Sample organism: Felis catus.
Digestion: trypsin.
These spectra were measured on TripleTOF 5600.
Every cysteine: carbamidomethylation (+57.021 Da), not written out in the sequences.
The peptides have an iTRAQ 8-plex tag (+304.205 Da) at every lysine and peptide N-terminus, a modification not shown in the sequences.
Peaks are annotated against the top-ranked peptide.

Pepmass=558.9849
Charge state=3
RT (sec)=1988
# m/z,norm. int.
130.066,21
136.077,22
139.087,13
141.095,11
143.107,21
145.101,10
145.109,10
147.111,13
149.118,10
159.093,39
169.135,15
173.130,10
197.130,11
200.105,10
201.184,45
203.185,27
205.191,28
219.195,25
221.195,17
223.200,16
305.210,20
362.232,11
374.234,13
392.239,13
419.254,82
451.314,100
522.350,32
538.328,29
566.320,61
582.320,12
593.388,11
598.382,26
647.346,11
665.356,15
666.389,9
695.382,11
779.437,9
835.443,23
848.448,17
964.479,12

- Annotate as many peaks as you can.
  305.210 [whole tag], 392.239 [b1], 451.314 [y1], 598.382 [y2], 835.443 [b6], 964.479 [b7]

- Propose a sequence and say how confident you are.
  {"SLGSADELFK": "99%"}

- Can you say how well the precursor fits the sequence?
  Error in ppm: -7.2 (calculated m/z 558.9889).